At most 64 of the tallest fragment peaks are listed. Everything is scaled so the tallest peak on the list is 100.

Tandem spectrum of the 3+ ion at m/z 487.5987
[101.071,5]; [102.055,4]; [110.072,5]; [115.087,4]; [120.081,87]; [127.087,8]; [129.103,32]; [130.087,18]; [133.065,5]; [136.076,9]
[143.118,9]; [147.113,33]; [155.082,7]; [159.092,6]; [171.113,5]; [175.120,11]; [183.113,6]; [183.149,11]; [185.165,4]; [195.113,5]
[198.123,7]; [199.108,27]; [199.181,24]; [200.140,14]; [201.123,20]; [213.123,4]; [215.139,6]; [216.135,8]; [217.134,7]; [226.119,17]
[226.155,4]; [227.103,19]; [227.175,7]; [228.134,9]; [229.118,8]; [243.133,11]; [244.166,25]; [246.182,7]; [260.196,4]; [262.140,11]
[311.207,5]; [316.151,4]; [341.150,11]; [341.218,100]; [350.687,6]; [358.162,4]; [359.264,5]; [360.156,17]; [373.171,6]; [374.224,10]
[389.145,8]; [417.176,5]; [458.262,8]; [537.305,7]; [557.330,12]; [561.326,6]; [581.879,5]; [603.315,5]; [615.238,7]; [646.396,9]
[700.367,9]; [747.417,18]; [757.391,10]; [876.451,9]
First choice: SKIEVFGPFDPPK (confidence 0.99)
PTMs: none | Formula: C70H105N15O19 | Mass error: +2.2 ppm | Intensity explained: 61% | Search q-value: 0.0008 | Species: Caenorhabditis elegans | Order not shown by the fragments: S1-K2, I3-E4, F9-D10
Annotated peaks:
mz,ion
341.218,y3
120.081,immonium F
147.113,y1
129.103,y1-H2O
199.108,b2-NH3
244.166,y2
201.123,internal EV-CO
130.087,y1-NH3
360.156,internal PFD
557.330,b5
243.133,internal IE
757.391,y7
700.367,y6
216.135,b2
229.118,internal EV
127.087,internal GP-CO
458.262,b4
155.082,internal GP
198.123,b2-H2O
215.139,internal IE-CO
350.687,y6(2+)
417.176,internal GPFD
603.315,y5
171.113,y3(2+)
311.207,b3-H2O
195.113,internal PP
226.155,y2-H2O
102.055,immonium E

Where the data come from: The study covers Caenorhabditis elegans and Homo sapiens. Peptides were generated by digestion with trypsin. Measured on Q Exactive HF (HCD).